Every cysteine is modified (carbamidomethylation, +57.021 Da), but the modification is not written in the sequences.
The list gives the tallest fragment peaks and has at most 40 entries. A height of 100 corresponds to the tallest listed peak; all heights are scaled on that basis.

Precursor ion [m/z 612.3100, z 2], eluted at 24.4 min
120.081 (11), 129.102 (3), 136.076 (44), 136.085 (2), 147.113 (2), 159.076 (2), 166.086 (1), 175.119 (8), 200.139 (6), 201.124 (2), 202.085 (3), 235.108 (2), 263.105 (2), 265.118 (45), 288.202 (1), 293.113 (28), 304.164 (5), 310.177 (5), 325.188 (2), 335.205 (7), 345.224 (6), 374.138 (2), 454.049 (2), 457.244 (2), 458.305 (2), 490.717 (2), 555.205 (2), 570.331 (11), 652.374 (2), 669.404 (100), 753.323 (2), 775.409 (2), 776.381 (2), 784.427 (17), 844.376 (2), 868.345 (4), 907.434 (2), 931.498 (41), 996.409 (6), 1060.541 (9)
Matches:
#1 YQ[Deamidated]FDPNLGIR	almost certain, 99%
Modifications: deamidation on Q2
Elemental formula: C56H82N14O17
Calculated monoisotopic mass: 1222.5982 Da
Error: +5.9 ppm
Explained intensity: 83%
Protein match: Proteasome adapter and scaffold protein ECM29 (ECPAS, Q5VYK3)
Species: Homo sapiens
Order taken from the database: P5-N6
Labelled peaks: [(120.08, "immonium F"), (136.08, "immonium Y"), (175.12, "y1+"), (235.11, "internal FD-CO"), (263.11, "internal FD"), (265.12, "a2+"), (288.20, "y2+"), (293.11, "b2+"), (325.19, "internal PNL"), (335.21, "y6++"), (345.22, "y3+"), (457.24, "y8-H2O++"), (458.31, "y4+"), (555.21, "b4+"), (652.37, "y6-NH3+"), (669.40, "y6+"), (784.43, "y7+"), (931.50, "y8+"), (1060.54, "y9+")]

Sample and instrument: The material is from Homo sapiens. Sample conditions: run type: fraction series; strain: HEK293; material: cells; fraction: 12. The sample was digested using trypsin. Fragmentation type: HCD.